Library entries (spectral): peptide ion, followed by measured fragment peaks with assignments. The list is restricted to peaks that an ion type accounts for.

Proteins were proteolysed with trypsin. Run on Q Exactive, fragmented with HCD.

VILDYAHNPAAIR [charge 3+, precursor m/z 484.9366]
* 175.118 | 49 y1
* 185.164 | 100 a2
* 213.159 | 33 b2
* 389.717 | 7 y7++
* 392.178 | 7 int(LDY)
* 527.327 | 82 y5
* 620.820 | 16 y11++
* 641.371 | 54 y6
* 778.427 | 29 y7
* 849.462 | 18 y8
Estimated probability: 99%

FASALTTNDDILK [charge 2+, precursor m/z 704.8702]
* 191.116 | 72 a2
* 219.111 | 74 b2
* 254.148 | 27 int(SAL-H2O)
* 260.196 | 57 y2
* 272.159 | 22 int(SAL)
* 288.133 | 44 b3-H2O
* 306.143 | 40 b3
* 359.172 | 36 b4-H2O
* 373.280 | 18 y3
* 446.150 | 16 int(TNDD)
* 488.304 | 17 y4
* 717.370 | 17 y6
* 818.425 | 35 y7
* 919.465 | 100 y8
* 1032.550 | 50 y9
* 1033.552 | 51 y9 M+1
* 1190.624 | 36 y11
Estimated probability: 99%

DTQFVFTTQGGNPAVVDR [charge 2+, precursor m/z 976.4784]
* 175.118 | 37 y1
* 189.086 | 4 a2
* 199.070 | 19 b2-H2O
* 212.102 | 4 int(NP)
* 217.080 | 10 b2
* 219.148 | 7 int(FV-CO)
* 230.111 | 11 int(TQ)
* 247.142 | 9 int(FV)
* 248.138 | 5 int(QF-CO)
* 268.164 | 4 int(PAV)
* 276.132 | 8 int(QF)
* 290.144 | 21 y2
* 327.128 | 39 b3-H2O
* 345.138 | 59 b3
* 375.201 | 8 int(QFV)
* 377.180 | 8 int(TQF)
* 389.212 | 37 y3
* 464.210 | 11 a4
* 474.195 | 9 b4-H2O
* 476.249 | 3 int(TQFV)
* 488.278 | 12 y4
* 492.206 | 64 b4
* 563.279 | 6 a5
* 573.263 | 8 b5-H2O
* 591.273 | 24 b5
* 656.368 | 41 y6
* 720.332 | 4 b6-H2O
* 738.338 | 6 b6
* 770.407 | 6 y7
* 827.431 | 16 y8
* 839.393 | 4 b7
* 884.453 | 60 y9
* 995.485 | 10 y10-NH3
* 1012.510 | 29 y10
* 1113.557 | 43 y11
* 1196.596 | 3 y12-H2O
* 1197.587 | 4 y12-NH3
* 1214.605 | 55 y12
* 1343.670 | 5 y13-H2O
* 1344.654 | 7 y13-NH3
* 1361.671 | 100 y13
* 1460.738 | 24 y14
* 1461.741 | 25 y14 M+1
* 1607.800 | 8 y15
* 1608.803 | 11 y15 M+1
Estimated probability: 99%

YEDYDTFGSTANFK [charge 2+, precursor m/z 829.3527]
* 217.080 | 7 int(DT)
* 227.064 | 4 int(ED-H2O)
* 245.074 | 8 int(ED)
* 251.101 | 75 int(DY-CO)
* 265.117 | 100 a2
* 279.096 | 52 int(DY)
* 293.111 | 55 b2
* 294.180 | 29 y2
* 380.142 | 8 a3
* 390.127 | 9 b3-H2O
* 391.195 | 16 y3-NH3
* 394.122 | 76 int(DYD)
* 408.138 | 73 b3
* 408.221 | 41 y3
* 479.259 | 18 y4
* 495.166 | 6 int(DYDT)
* 523.163 | 4 int(EDYD)
* 580.305 | 17 y5
* 667.337 | 12 y6
* 686.229 | 5 b5
* 724.358 | 57 y7
* 871.427 | 37 y8
* 972.474 | 33 y9
* 1069.494 | 8 y10-H2O
* 1070.477 | 6 y10-NH3
* 1087.499 | 38 y10
* 1250.563 | 20 y11
* 1347.581 | 4 y12-H2O
* 1348.569 | 7 y12-NH3
* 1365.589 | 35 y12
Estimated probability: 99%